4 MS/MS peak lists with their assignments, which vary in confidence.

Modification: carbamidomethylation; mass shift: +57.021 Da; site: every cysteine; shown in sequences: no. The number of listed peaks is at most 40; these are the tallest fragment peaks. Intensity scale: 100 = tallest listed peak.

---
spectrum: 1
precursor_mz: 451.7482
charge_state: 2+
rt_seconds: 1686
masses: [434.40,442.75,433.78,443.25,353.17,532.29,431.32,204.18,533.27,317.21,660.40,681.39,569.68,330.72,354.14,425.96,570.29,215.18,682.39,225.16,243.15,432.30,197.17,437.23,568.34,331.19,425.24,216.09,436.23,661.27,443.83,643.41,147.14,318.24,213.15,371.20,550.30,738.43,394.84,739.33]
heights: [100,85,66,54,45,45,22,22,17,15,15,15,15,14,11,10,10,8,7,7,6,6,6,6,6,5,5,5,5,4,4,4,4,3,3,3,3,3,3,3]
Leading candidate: ELQTNLGK
Conf.: 99%
Mass error: -5.6 ppm; Intensity explained: 52%; Bonds covered: 6 of 7; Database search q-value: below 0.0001; Organism: Prymnesium parvum; Residues whose order the peaks leave open: E1-L2
Assignments:
y1 147.14
y2 204.18
a2 215.18
b2-H2O 225.16
b2 243.15
y3 317.21
y6++ 330.72
b3-H2O 353.17
b3 371.20
y4 431.32
y4 13C 432.30
precursor-H2O++ 442.75
y5 532.29
y5 13C 533.27
b5-H2O 568.34
y6-NH3 643.41
y6 660.40
y6 13C 661.27
b6-H2O 681.39
b7-H2O 738.43

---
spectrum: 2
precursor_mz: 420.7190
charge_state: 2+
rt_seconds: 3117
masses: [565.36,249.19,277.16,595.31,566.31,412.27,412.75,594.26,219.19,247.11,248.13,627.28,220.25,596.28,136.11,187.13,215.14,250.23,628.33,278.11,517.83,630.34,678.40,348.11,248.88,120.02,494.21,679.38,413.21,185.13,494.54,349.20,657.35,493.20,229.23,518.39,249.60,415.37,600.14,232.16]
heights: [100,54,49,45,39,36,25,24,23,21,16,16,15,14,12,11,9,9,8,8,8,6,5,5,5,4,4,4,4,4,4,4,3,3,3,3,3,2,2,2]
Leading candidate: FVTNFGR
Conf.: 80%
Assignments:
y2-NH3 215.14
a2 219.19
b2-H2O 229.23
y2 232.16
b2 247.11
b3 348.11
y4 493.20
y5 594.26

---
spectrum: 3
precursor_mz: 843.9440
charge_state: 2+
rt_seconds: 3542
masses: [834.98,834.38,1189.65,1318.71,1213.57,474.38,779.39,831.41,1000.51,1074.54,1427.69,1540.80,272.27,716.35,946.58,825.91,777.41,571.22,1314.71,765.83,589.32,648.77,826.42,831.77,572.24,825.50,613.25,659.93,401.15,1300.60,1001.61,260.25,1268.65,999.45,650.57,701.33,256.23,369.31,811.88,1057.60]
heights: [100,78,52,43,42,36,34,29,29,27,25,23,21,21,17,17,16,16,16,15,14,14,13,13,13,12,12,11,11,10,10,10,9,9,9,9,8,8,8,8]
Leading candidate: VGVIEDQDNKDTLLK
Conf.: 99%
Mass error: -6.0 ppm; Intensity explained: 61%; Bonds covered: 12 of 14; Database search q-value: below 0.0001; Organism: Prymnesium parvum; Residues whose order the peaks leave open: V1-G2, N9-K10
Assignments:
b3 256.23
y2 260.25
b4 369.31
y4 474.38
y5 589.32
b6 613.25
y11++ 659.93
y12++ 716.35
y13++ 765.83
y7 831.41
precursor-H2O++ 834.98
y8 946.58
y9-NH3 1057.60
y9 1074.54
y10 1189.65
b11 1213.57
y11-H2O 1300.60
b12 1314.71
y11 1318.71
b13 1427.69
b14 1540.80

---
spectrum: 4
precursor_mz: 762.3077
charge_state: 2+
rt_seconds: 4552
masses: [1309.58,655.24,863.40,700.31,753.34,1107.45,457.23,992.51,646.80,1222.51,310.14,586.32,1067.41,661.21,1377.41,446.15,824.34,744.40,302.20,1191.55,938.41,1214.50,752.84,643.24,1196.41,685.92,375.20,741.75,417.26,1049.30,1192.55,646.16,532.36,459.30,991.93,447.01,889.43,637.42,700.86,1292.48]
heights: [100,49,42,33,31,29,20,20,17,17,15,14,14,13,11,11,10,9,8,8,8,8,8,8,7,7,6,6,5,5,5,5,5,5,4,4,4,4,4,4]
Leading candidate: DVSDDEYNEFYK
Conf.: 99%
Mass error: -6.0 ppm; Intensity explained: 82%; Bonds covered: 10 of 11; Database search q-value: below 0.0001; Organism: Prymnesium parvum; Residues whose order the peaks leave open: D1-V2
Assignments:
b3 302.20
y2 310.14
b4 417.26
y3 457.23
b5 532.36
y4 586.32
b6-H2O 643.24
y10++ 655.24
b6 661.21
y5 700.31
precursor-H2O++ 753.34
b7 824.34
y6 863.40
b8 938.41
y7 992.51
b9-H2O 1049.30
b9 1067.41
y8 1107.45
b10-H2O 1196.41
b10 1214.50
y9 1222.51
y10-NH3 1292.48
y10 1309.58
b11 1377.41

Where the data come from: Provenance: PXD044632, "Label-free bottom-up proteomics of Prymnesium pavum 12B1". The sample was obtained from Prymnesium parvum. Sample details: strain: 12B1; material: lyophilized cell pellet; extract: tryptic peptides (urea/SDS lysate). Protein digestion was performed with trypsin. The instrument in this experiment was Orbitrap Fusion; ions were fragmented by CID. Fragment masses are of low resolution, good to about 0.5 m/z.